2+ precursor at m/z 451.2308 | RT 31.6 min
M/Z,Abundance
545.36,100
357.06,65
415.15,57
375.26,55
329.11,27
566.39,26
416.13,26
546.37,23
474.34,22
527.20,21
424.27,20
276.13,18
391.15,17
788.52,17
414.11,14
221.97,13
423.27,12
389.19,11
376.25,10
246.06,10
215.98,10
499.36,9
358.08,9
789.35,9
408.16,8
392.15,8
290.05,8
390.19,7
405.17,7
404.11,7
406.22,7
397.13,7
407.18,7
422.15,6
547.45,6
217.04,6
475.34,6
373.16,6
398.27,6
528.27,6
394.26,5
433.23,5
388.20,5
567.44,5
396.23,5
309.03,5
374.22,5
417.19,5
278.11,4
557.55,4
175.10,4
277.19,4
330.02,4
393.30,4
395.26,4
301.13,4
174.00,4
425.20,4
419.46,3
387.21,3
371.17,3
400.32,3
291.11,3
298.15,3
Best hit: LY(ph)AVVTR
Reliability: 0.99
Monoisotopic mass: 900.4470 Da
Backbone bonds with an ion: 6 of 6
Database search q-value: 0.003
Protein: Tyrosine-protein kinase Lyn (LYN, P07948)
Protein positions: 305-311
Organism: Homo sapiens
Observed mass: 900.447 Da
Order not fixed by the main ion series: none
Fragment ions:
175.10,y1
276.13,y2
375.26,y3
474.34,y4
545.36,y5
788.52,y6
357.06,b2
527.20,b4
329.11,a2
358.08,b2 iso1
376.25,y3 iso1
475.34,y4 iso1
546.37,y5 iso1
789.35,y6 iso1

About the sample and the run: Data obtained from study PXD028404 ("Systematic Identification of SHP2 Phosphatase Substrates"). The sample was sourced from Homo sapiens. The study identifies direct substrates of the tyrosine phosphatase SHP2 (PTPN11) by combining three phosphoproteomic experiments in SHP2-knockout HEK293 cells re-expressing wild-type or substrate-trapping (C459S/D425A) SHP2 after EGF stimulation. The experiments are pull-down of the trapping mutant complex, global phosphotyrosine profiling, and an in vitro dephosphorylation assay of vanadate-released trapped substrates. DOK1 pull-downs were used for validation. The sample: strain: HEK293 SHP2 knockout; material: cells; genotype: SHP2 C459S/D425A substrate-trapping mutant; treatment: EGF; extract: global, PT66 phosphotyrosine antibody and PolyMAC enrichment. enzyme=trypsin. MS instrument: LTQ Orbitrap Velos | fragmentation: CID. MS2 resolution: low (0.5 m/z tolerance).